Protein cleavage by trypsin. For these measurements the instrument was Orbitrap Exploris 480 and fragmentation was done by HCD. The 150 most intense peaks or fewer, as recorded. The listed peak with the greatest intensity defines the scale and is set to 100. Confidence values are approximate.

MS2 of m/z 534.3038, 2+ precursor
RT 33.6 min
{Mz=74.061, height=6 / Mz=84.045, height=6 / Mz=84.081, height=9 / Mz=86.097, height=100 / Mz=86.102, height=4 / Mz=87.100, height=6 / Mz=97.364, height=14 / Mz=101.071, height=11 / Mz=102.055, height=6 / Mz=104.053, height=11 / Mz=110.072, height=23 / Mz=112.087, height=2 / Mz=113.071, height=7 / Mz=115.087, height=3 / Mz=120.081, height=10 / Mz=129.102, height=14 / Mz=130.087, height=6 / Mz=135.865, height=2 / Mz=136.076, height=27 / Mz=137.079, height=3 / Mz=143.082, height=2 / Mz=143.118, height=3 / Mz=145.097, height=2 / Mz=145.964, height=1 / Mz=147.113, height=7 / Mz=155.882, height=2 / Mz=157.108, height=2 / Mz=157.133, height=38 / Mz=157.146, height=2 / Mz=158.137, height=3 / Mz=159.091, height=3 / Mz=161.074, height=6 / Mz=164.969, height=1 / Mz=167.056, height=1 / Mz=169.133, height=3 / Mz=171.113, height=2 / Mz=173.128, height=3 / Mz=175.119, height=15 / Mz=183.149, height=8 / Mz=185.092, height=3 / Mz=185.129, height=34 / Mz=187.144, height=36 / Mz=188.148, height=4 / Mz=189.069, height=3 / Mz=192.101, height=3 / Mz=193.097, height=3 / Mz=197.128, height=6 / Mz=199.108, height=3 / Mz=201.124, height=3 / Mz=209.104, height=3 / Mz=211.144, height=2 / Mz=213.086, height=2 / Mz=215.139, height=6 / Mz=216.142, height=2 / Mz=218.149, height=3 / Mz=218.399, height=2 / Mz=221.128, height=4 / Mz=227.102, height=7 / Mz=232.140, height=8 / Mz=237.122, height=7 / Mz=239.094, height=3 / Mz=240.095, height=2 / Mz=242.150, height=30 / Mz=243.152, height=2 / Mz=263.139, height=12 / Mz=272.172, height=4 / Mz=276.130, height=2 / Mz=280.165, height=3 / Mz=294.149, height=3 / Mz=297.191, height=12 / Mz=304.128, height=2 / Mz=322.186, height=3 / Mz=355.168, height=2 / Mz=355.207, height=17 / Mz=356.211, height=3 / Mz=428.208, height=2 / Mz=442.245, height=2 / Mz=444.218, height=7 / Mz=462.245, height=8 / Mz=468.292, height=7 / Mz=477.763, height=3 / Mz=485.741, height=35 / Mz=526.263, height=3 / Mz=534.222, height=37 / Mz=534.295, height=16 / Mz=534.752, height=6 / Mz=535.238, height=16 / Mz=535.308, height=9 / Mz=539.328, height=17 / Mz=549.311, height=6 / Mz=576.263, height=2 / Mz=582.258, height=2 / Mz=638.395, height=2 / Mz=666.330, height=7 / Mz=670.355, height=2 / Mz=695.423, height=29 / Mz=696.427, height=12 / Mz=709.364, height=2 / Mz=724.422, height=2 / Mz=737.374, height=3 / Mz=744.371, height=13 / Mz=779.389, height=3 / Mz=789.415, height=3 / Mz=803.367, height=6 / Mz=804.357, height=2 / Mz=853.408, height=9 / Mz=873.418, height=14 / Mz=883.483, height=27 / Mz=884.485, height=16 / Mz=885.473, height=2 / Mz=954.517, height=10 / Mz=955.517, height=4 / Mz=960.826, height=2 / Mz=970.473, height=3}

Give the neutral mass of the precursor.
1066.593 Da, i.e. (m/z − 1.00728) × 2.

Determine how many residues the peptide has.
Residue count: 11.

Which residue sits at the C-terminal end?
K (lysine).

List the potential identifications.
LAGMGVALHAK
Probability correct: 99%

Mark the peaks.
K-NH3 immonium at 84.081, L/I immonium at 86.097, L/I immonium M+1 at 87.100, M immonium at 104.053, H immonium at 110.072, y1-H2O at 129.102, y1-NH3 at 130.087, internal-VA-CO at 143.118, y1 at 147.113, a2 at 157.133, a2 M+1 at 158.137, internal-GM-CO at 161.074, internal-VA at 171.113, b2 at 185.129, internal-GM at 189.069, y2-NH3 at 201.124, internal-HA at 209.104, y2 at 218.149, b3 at 242.150, b3 M+1 at 243.152, internal-ALH at 322.186, y3 at 355.207, y3 M+1 at 356.211, y9++ at 442.245, y4 at 468.292, y10++ at 477.763, y5 at 539.328, y6 at 638.395, y7 at 695.423, y7 M+1 at 696.427, y9 at 883.483, y9 M+1 at 884.485, y10 at 954.517, y10 M+1 at 955.517